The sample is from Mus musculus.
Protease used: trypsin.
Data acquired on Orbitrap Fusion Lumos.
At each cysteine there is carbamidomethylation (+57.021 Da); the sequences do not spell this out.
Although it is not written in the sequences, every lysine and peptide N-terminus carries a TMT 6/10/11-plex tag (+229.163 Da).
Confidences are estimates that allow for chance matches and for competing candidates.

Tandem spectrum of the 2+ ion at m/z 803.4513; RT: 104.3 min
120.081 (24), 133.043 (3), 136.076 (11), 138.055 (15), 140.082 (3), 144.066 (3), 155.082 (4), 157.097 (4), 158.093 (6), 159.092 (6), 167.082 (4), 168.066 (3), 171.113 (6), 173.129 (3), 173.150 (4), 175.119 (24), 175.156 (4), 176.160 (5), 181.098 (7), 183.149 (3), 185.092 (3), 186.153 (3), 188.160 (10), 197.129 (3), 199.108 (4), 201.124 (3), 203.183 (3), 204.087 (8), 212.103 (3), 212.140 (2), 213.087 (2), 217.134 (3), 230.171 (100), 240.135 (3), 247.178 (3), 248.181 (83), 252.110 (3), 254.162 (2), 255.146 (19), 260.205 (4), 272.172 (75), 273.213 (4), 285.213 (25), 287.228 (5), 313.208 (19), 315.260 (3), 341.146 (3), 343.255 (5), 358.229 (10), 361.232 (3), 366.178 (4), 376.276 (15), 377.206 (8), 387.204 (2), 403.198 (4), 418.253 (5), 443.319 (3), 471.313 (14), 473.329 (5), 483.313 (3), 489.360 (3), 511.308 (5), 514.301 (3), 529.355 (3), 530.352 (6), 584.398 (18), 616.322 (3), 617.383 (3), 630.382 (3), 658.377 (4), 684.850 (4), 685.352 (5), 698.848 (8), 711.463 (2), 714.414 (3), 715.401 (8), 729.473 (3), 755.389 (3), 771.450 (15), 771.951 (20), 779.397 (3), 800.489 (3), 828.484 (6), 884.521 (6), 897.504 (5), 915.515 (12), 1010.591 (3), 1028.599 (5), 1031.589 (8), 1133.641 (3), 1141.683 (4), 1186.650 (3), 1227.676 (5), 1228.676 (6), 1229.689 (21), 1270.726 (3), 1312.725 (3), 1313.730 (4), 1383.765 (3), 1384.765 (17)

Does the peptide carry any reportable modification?
Yep: oxidation on M1.

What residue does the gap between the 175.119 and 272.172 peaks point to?
A difference of 97.053 is observed; it matches proline (P), residue mass 97.053.

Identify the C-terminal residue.
Arginine, R.

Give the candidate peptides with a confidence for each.
- M(+15.99)PTFGLSLLEPR (confidence 0.99)

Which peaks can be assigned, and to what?
175.12: y1, 272.17: y2, 514.30: y4, 714.41: y6, 884.52: y8, 1031.59: y9, 1229.69: y11, 377.21: b1, 779.40: b5, 158.09: y1-NH3, 254.16: y2-H2O, 255.15: y2-NH3, 511.31: b3-CH4SO, 658.38: b4-CH4SO, 715.40: b5-CH4SO, 828.48: b6-CH4SO, 915.52: b7-CH4SO, 1028.60: b8-CH4SO, 1141.68: b9-CH4SO, 1270.73: b10-CH4SO, 771.45: precursor-CH4SO++, 403.20: internal PTFG, 120.08: imm F, 230.17: intact tag, 771.95: precursor-CH4SO++ 13C